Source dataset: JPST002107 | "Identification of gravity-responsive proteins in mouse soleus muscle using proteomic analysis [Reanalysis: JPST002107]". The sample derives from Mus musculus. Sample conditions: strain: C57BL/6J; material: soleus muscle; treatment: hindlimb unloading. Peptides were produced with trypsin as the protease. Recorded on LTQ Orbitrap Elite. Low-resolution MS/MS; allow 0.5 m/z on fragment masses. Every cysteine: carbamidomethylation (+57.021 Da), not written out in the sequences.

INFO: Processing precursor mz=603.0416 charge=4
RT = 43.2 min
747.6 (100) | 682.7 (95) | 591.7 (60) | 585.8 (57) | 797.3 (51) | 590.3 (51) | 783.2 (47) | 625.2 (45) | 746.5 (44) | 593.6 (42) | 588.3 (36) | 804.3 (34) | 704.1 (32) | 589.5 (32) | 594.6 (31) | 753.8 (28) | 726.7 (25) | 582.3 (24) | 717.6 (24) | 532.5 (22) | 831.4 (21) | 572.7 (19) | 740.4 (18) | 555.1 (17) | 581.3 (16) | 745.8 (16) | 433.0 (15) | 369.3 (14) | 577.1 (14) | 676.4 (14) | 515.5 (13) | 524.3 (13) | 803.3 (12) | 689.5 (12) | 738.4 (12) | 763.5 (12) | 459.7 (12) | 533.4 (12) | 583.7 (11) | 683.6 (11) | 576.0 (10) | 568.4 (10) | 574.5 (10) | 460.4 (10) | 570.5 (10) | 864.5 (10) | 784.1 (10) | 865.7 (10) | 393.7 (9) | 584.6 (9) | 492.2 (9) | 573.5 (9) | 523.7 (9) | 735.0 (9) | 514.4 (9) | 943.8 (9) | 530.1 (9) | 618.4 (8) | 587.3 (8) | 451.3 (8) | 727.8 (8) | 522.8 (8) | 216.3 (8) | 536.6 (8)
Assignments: 369.3 (y3 +PPR) | 625.2 (y10²⁺) | 682.7 (y11²⁺ +D) | 746.5 (y12²⁺ +Q) | 804.3 (y13²⁺ +D) | 536.6 (y13³⁺) | 618.4 (b6) | 803.3 (b8 +AN) | 523.7 (b10²⁺ +DQ) | 581.3 (b11²⁺ +D)
Candidate peptides:
* SSSRAEANDQDAIQEKFYPPR - 99%
Theoretical neutral mass: 2408.1357 Da | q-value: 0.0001 | Protein match: Myotilin (Myot, Q9JIF9) | Residues: 229-249 | Protein's organism: Mus musculus | Measured neutral mass: 2408.137 Da